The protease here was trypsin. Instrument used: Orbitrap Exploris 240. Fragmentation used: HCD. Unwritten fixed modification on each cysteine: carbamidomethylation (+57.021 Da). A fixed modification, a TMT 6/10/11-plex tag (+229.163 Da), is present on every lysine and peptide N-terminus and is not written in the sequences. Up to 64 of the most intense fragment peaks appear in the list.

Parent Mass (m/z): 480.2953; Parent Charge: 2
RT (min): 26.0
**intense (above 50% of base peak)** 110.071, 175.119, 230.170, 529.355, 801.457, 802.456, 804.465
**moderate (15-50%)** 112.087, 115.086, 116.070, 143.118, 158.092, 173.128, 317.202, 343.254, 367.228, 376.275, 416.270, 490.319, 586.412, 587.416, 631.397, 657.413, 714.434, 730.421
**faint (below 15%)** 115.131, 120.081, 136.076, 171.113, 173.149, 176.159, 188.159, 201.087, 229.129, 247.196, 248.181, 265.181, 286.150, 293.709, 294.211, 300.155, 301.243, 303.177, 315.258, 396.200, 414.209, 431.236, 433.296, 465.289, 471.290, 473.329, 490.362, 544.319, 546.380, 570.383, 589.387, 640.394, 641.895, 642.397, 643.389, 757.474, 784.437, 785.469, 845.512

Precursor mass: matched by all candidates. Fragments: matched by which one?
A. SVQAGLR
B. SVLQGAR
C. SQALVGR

B, namely SVLQGAR.

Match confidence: very strong, 99%
Peak assignments: 230.170 intact tag, 175.119 y1, 529.355 b3, 416.270 b2, 158.092 y1-17, 714.434 b5, 657.413 b4, 317.202 b1, 112.087 imm R-17, 544.319 y5, 286.150 y3-17, 643.389 y6, 785.469 b6, 414.209 y4-17, 757.474 a6, 229.129 y2-17, 471.290 precursor-18^2, 303.177 y3, 431.236 y4